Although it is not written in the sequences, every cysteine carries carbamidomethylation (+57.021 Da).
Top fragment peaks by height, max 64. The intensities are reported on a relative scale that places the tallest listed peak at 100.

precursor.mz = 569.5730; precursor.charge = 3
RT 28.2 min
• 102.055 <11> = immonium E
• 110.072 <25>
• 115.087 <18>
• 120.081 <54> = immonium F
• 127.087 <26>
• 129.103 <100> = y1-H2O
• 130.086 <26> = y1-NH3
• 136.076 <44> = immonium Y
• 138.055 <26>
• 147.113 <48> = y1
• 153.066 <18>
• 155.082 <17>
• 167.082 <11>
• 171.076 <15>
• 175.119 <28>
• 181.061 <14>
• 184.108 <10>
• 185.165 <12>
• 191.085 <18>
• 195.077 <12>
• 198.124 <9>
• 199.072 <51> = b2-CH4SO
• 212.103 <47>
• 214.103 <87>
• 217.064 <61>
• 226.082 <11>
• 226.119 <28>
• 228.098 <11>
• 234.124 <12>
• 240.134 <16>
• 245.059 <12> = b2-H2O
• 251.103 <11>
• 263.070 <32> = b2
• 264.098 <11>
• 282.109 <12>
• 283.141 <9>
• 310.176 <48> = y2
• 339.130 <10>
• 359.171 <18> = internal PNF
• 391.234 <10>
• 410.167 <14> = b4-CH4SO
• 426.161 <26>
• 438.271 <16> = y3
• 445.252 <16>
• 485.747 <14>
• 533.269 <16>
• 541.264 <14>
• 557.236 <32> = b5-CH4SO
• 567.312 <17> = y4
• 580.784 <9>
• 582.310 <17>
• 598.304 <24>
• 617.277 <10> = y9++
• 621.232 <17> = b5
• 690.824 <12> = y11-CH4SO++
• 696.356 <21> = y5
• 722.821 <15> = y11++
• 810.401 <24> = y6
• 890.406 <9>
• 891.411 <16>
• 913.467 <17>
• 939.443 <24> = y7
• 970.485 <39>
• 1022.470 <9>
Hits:
  M(+15.99)DPNFM(+15.99)ENEEKYK, 0.99
PTMs: oxidation on M1 and oxidation on M6
Precursor error: +0.5 ppm
Cleavages seen: 10 of 12
Protein: Pre-mRNA-splicing factor CWC22 homolog (CWC22, Q9HCG8)
Protein's organism: Homo sapiens
Order not fixed by the main ion series: M1-D2, P3-N4

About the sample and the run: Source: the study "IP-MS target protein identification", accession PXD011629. Sample details: material: SDS-PAGE gel band of immunoprecipitate; treatment: immunoprecipitation with monoclonal antibody; extract: antibody pull-down, in-gel digest. The digesting enzyme was trypsin. MS2 fragmentation method: HCD.